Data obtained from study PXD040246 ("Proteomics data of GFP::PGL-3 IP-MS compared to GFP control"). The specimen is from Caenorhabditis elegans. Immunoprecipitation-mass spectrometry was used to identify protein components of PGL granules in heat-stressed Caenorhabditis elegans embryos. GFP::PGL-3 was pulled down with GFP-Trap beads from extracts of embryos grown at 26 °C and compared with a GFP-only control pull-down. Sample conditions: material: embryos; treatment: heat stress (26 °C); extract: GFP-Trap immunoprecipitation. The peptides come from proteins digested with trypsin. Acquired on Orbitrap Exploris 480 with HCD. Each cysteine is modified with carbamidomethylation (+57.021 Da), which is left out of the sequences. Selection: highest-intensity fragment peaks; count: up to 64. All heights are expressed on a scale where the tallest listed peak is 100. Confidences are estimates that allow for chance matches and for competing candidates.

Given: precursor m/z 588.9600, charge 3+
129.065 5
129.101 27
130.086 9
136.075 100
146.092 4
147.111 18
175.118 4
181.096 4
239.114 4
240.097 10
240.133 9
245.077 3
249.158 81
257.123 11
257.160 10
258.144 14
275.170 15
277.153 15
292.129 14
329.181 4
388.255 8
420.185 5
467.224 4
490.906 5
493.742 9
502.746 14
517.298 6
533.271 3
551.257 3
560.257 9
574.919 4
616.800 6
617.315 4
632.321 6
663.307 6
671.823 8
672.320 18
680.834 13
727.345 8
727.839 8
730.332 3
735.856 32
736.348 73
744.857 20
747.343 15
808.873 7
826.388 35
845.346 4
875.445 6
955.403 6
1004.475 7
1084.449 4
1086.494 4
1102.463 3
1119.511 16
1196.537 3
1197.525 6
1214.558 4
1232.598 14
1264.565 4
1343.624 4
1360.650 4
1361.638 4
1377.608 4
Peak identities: y1 +K at 147.111, y2 +Q at 275.170, y3 +I at 388.255, y4 +E at 517.298, y5 +D at 632.321, y6 +D at 747.343, y7 +K at 875.445, y8 +E at 1004.475, y8^2+ at 502.746, y9 +D at 1119.511, y9^2+ at 560.257, y10 +L at 1232.598, y10^2+ at 616.800, y11 +Q at 1360.650, y11^2+ at 680.834, y12^2+ +Q at 744.857, y13^2+ +Y at 826.388, b2 +LY at 277.153, b4 +QQ at 533.271, b11 at 1377.608, y1-18 at 129.101, y1-17 at 130.086, y2-18 at 257.160, y2-17 at 258.144, y6-17 at 730.332, y8-18^2+ at 493.742, y9-18^2+ at 551.257, y11-17 at 1343.624, y11-18^2+ at 671.823, y11-17^2+ at 672.320, y12-18^2+ at 735.856, y12-17^2+ at 736.348, a2 at 249.158, internal-DE at 245.077, internal-QQ at 257.123, internal-YQ at 292.129, internal-YQQ at 420.185, immonium Y at 136.075
Top candidate: LYQQLDEKDDEIQK [firm, 99%]
PTMs: none | Elemental formula: C76H121N19O29 | Calculated mass: 1763.8578 Da | Mass error: +0.2 ppm | Bonds covered: 13 of 13 | From protein: Kinesin heavy chain (unc-116, P34540) | Residues: 438-451 | Precursor neutral mass: 1763.858 Da | Stretches of unproven order: none